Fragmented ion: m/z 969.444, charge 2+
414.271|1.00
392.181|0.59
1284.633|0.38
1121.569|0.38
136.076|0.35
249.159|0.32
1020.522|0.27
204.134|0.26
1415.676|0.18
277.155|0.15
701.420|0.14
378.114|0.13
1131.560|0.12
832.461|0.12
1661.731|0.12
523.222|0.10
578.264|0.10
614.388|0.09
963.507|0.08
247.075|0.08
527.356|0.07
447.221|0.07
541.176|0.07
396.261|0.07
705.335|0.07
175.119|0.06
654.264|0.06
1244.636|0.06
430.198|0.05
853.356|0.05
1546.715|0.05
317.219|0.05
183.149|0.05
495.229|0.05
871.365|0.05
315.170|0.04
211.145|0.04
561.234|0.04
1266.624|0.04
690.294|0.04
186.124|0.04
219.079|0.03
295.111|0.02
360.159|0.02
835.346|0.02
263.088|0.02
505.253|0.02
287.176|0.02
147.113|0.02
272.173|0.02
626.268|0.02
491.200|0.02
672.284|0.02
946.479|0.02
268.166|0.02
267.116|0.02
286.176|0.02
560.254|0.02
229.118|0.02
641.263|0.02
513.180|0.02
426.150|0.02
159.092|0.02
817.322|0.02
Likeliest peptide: YLDMMYTGMMSSLPIGK - very high, 99%
Modifications: none
Chemical formula: C85H136N18O25S4
Calculated mass: 1936.8807 Da
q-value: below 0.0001
Protein: Sarcosine oxidase, alpha subunit family (Pden_0515, A1AZD3)
Residues: 658-674
Observed mass: 1936.873 Da
Ion assignments: y1 at 147.113, y2 at 204.134, y3 at 317.219, y4 at 414.271, y5 at 527.356, y6 at 614.388, y7 at 701.420, y8 at 832.461, y9 at 963.507, y10 at 1020.522, y11 at 1121.569, y12 at 1284.633, y13 at 1415.676, y14 at 1546.715, y15 at 1661.731, b2 at 277.155, b3 at 392.181, b4 at 523.222, b5 at 654.264, b6 at 817.322, y2-H2O at 186.124, y4-H2O at 396.261, y9-NH3 at 946.479, y12-H2O at 1266.624, a2 at 249.159, a4 at 495.229, a5 at 626.268, int. LP-CO at 183.149, int. LP at 211.145, int. MS at 219.079, int. LD at 229.118, int. DM at 247.075, int. MM at 263.088, int. MY-CO at 267.116, int. PIG at 268.166, int. MY at 295.111, int. LDM at 360.159, int. DMM at 378.114, int. MMY at 426.150, int. LDMM at 491.200, int. DMMY at 541.176, immonium Y at 136.076

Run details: Source organism: Paracoccus denitrificans SD1. Experimental condition: material: cells. Proteins were cut into peptides with trypsin. Recorded with HCD fragmentation (instrument: Orbitrap Exploris 480).